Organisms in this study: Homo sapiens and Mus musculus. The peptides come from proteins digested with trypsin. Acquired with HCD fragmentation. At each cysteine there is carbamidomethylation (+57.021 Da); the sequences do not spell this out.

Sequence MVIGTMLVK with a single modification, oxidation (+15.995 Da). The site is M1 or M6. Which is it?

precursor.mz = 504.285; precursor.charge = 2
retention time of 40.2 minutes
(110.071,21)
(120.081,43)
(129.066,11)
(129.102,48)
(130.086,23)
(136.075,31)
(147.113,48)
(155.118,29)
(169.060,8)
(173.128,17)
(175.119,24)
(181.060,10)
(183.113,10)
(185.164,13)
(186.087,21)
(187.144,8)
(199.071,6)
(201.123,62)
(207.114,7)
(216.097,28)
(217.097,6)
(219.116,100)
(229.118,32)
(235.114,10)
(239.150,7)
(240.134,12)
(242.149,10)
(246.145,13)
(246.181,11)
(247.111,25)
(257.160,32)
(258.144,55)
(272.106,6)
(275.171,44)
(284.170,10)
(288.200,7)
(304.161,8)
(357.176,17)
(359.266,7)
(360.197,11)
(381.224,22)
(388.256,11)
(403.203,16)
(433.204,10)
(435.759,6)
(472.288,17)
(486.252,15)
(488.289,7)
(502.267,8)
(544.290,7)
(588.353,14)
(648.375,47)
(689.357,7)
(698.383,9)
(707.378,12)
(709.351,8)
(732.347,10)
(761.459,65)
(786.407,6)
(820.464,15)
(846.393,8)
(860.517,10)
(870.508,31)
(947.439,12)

Take b2 at 247.111, y6 at 648.375 and y7 at 761.459: this evidence fits M1 and not M6. Site = M1; peptide = M[Oxidation]VIGTMLVK.

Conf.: confident
Peak labels: y1-H2O at 129.102 | y1-NH3 at 130.086 | y1 at 147.113 | b2-CH4SO at 183.113 | a2 at 219.116 | y2 at 246.181 | b2 at 247.111 | y3 at 359.266 | b3 at 360.197 | internal IGTM at 403.203 | parent-CH4SO++ at 472.288 | y6 at 648.375 | y7 at 761.459
Another precursor seems to contribute: SQFSLTNGMYPHK, 3+, precursor 503.91. Ions: b2 at 216.097 | y2 at 284.170 | y3 at 381.224 | y4 at 544.290 | y6 at 732.347 | y7 at 846.393 | y8 at 947.439